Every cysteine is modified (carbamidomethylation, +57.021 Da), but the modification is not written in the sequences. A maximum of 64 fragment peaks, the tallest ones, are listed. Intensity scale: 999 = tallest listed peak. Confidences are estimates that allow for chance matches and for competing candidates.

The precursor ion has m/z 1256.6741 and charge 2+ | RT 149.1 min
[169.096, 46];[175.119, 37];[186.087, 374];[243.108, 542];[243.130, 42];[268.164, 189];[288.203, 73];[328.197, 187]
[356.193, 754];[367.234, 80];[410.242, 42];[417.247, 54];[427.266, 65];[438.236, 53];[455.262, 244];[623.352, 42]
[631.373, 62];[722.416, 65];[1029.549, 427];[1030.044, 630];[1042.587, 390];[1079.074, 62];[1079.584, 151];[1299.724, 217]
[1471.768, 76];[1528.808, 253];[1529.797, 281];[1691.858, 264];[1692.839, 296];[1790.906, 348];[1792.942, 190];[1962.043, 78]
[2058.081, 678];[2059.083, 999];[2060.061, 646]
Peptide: NAGLVPAVVYGGDKEPQSVTLELR
Reliability: 0.99
Chemical formula: C111H182N30O36
Mass error: +0.1 ppm
Intensity explained: 82%
Cleavages seen: 15 of 23
From protein: Large ribosomal subunit protein bL25 (rplY, Q9HVC4)
Position in protein: 25-48
Organism: Pseudomonas aeruginosa
Precursor neutral mass: 2511.334 Da
Stretches of unproven order: N1-A2, P6-A7, G12-D13, K14-E15, P16-V19, T20-L21
What each peak is: 169.096 internal PA, 175.119 y1+, 186.087 b2+, 243.108 b3+, 268.164 internal VPA, 288.203 y2+, 328.197 a4+, 356.193 b4+, 367.234 internal GLVP, 417.247 y3+, 427.266 a5+, 438.236 b5-NH3+, 455.262 b5+, 623.352 b7+, 631.373 y5+, 722.416 b8+, 1029.549 y19++, 1030.044 y19++ isotope, 1042.587 y9+, 1079.074 y20++, 1079.584 y20++ isotope, 1299.724 y11+, 1471.768 y13+, 1528.808 y14+, 1691.858 y15+, 1790.906 y16+, 2058.081 y19+, 2059.083 y19+ isotope

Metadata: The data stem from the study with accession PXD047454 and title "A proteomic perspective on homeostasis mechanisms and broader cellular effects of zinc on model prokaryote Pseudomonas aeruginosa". The material is from Pseudomonas aeruginosa PAO1. Sample conditions: material: cells; medium: M9 minimal medium; time: 16 h (mid-log phase). Digested with trypsin. The mass spectrometer was Q Exactive.